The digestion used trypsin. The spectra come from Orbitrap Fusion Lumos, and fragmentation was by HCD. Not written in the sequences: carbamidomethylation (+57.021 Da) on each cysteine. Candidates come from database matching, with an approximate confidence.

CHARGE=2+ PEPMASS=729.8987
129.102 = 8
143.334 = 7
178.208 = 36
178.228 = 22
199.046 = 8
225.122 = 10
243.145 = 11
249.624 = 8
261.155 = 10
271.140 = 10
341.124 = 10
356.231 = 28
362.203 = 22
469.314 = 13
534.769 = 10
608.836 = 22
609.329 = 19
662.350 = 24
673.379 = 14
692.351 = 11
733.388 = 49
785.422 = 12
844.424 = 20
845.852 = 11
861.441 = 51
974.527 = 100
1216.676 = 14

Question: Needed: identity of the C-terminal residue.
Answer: Lysine (K).

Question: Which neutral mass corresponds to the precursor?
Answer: 1457.783 Da, which is the difference m/z − 1.00728 multiplied by 2.

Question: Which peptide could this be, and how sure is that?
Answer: (+42.01)-SLK(+114.04)LQASNVTNK - 99%

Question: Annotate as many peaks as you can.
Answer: {"y2": 261.155, "y3": 362.203, "y6": 662.350, "y7": 733.388, "y8": 861.441, "y9": 974.527, "y10": 1216.676, "y10++": 608.836, "y1-H2O": 129.102, "y2-H2O": 243.145, "y8-NH3": 844.424, "b2-H2O": 225.122, "int(LK(+114.04))": 356.231, "int(LK(+114.04)L)": 469.314}